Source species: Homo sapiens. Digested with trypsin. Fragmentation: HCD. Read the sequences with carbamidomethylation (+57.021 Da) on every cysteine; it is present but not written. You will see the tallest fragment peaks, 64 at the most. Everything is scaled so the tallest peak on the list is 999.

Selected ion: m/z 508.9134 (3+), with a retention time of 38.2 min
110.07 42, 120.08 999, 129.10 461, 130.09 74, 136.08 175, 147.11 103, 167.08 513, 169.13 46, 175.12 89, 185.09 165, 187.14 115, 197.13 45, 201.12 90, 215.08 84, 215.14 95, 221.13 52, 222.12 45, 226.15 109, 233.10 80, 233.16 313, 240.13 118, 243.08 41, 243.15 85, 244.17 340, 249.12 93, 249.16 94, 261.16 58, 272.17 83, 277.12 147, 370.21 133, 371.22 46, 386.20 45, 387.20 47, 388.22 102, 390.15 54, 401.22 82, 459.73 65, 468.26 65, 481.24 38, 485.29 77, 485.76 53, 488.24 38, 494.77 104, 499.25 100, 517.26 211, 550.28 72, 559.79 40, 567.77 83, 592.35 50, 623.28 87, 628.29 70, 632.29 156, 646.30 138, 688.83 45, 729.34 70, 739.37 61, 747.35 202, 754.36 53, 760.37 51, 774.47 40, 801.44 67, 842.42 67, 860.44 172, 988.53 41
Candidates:
  EMFEKLTEEGSPK: secure
PTMs: none
Elemental formula: C66H105N15O24S
Calculated monoisotopic mass: 1523.7178 Da
Cleavages seen: 8 of 12
Source protein: Protein sel-1 homolog 1 (SEL1L, Q9UBV2)
Protein positions: 244-256
Protein's organism: Homo sapiens
Precursor neutral mass: 1523.718 Da
Stretches of unproven order: E1-E4, G10-S11
Marked peaks: [(147.11, "y1"), (244.17, "y2"), (388.22, "y4"), (517.26, "y5"), (646.30, "y6"), (747.35, "y7"), (860.44, "y8"), (988.53, "y9"), (494.77, "y9(2+)"), (129.10, "y1-18"), (130.09, "y1-17"), (226.15, "y2-18"), (370.21, "y4-18"), (499.25, "y5-18"), (628.29, "y6-18"), (729.34, "y7-18"), (842.42, "y8-18"), (485.76, "y9-18(2+)"), (550.28, "y10-18(2+)"), (243.08, "b2-18"), (390.15, "b3-18"), (760.37, "b6-18"), (233.10, "a2"), (167.08, "SP-18 internal"), (185.09, "SP internal"), (187.14, "LT-28 internal"), (197.13, "LT-18 internal"), (215.14, "LT internal"), (249.12, "FE-28 internal"), (277.12, "FE internal"), (120.08, "Imm-F")]